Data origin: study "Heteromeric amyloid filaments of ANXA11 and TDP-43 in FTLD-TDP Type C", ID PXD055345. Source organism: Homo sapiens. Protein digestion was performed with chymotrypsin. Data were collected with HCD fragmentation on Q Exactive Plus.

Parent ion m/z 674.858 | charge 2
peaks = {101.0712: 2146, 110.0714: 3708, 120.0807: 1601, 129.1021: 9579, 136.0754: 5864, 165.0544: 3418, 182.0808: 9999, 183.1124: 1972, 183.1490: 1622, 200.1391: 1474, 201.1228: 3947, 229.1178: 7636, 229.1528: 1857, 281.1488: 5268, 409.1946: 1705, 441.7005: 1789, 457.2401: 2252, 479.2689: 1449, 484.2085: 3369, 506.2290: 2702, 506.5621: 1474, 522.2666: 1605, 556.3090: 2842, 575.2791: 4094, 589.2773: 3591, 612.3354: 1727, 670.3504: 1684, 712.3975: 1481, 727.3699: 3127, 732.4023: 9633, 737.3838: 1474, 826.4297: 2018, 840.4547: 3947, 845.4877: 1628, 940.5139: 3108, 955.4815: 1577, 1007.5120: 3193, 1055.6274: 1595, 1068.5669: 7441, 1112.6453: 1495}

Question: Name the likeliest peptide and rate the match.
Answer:
1. LDLGGGVKEAQVY (0.99)

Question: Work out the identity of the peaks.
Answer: 182.0808 -> y1, 229.1178 -> b2, 1068.5669 -> b11, 136.0754 -> immonium Y, 281.1488 -> y2, 201.1228 -> a2, 1007.5120 -> y10, 940.5139 -> b10, 457.2401 -> int(KEAQ), 101.0712 -> immonium Q, 612.3354 -> b7, 737.3838 -> y6

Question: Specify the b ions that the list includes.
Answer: b2, b7, b10 and b11.

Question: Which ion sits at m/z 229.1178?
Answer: What appears at m/z 229.1178 is b2, namely the first 2 residues (LD), charge 1+.

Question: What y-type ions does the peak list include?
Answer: y1, y2, y6 and y10.

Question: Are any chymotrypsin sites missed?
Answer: Yes, 2; the enzyme did not cut after L1 and L3.